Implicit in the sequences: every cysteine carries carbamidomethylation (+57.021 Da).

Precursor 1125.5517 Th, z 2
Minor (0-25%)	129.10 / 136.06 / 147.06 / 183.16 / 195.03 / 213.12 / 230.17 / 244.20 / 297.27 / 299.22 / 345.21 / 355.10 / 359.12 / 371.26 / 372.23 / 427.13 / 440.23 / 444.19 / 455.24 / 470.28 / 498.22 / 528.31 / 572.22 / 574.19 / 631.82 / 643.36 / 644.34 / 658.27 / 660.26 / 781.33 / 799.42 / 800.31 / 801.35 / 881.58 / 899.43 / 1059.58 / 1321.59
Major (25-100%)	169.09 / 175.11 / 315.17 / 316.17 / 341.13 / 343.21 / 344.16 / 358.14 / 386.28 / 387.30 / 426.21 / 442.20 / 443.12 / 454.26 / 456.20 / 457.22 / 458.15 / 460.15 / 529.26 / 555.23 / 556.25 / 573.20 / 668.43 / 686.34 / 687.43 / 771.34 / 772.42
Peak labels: y1-H2O 129.10, y1 147.06, b2-H2O 213.12, y3 315.17, y4 386.28, y5-NH3 440.23, b5-H2O 442.20, y5 457.22, b5 460.15, b6-H2O 555.23, b6-H2O+i 556.25, y6 572.22, b6 573.20, b6+i 574.19, y7 643.36, a7 658.27, b7 686.34, y9 771.34, b8-H2O 799.42, b10-H2O 1059.58
Leading candidate: TETGALIMIFDSAEGAADAAPAK
Confidence: 0.90
Mods: none
Chemical formula: C97H156N24O35S
Mass error: +0.1 ppm
Matched intensity: 38%
Bond coverage: 10 of 22

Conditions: Sampled organism(s): Salmonella phage SPN3US. Sample conditions: material: cells; medium: M9CA medium with glucose. Proteolysis: trypsin. Instrument of acquisition: Orbitrap Fusion Lumos. Low-resolution MS/MS; allow 0.5 m/z on fragment masses.